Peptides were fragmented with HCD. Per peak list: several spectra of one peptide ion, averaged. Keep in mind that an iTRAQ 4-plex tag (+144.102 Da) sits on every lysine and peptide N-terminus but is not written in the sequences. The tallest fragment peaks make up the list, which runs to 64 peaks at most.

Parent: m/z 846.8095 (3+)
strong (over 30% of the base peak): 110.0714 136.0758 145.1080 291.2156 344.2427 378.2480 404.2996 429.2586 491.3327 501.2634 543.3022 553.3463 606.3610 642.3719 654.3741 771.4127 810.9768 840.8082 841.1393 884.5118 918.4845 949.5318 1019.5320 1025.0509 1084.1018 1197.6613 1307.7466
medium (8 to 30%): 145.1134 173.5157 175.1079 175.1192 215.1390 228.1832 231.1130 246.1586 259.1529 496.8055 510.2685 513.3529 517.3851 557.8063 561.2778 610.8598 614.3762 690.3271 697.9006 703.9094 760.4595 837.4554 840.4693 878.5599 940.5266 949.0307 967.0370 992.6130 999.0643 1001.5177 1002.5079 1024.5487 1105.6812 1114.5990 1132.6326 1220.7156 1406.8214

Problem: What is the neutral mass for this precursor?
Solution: 2537.407 Da, the result of (m/z minus 1.00728) times 3.

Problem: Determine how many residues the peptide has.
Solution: It has 20 residues.

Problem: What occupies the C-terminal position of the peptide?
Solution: That is lysine (K).

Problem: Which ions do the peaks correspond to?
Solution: 291.2156 is y1 +K, 378.2480 is y2 +S, 491.3327 is y3 +I, 606.3610 is y4 +D, 878.5599 is y5 +K, 496.8055 is y6 2+ +N, 1105.6812 is y7 +I, 553.3463 is y7 2+, 1220.7156 is y8 +D, 610.8598 is y8 2+, 1307.7466 is y9 +S, 654.3741 is y9 2+, 1406.8214 is y10 +V, 703.9094 is y10 2+, 760.4595 is y11 2+ +L, 810.9768 is y12 2+ +T, 884.5118 is y13 2+ +F, 949.0307 is y14 2+ +E, 1084.1018 is y17 2+ +GNV, 259.1529 is b2 +GG, 429.2586 is b4 +IG, 543.3022 is b5 +N, 642.3719 is b6 +V, 771.4127 is b7 +E, 918.4845 is b8 +F, 1019.5320 is b9 +T, 967.0370 is b16 2+, 1024.5487 is b17 2+ +D, 940.5266 is y14-NH3 2+, 1001.5177 is b9-H2O, 1002.5079 is b9-NH3, 1114.5990 is b10-H2O, 344.2427 is a3, 614.3762 is a6, 840.8082 is precursor-H2O 3+, 841.1393 is precursor-NH3 3+, 215.1390 is TL internal, 145.1080 is whole tag, 949.5318 is y14 2+ 13C, 1025.0509 is b17 2+ 13C

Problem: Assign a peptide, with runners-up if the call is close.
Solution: GGIGNVEFTLVSDINKDISK
Match confidence: almost certain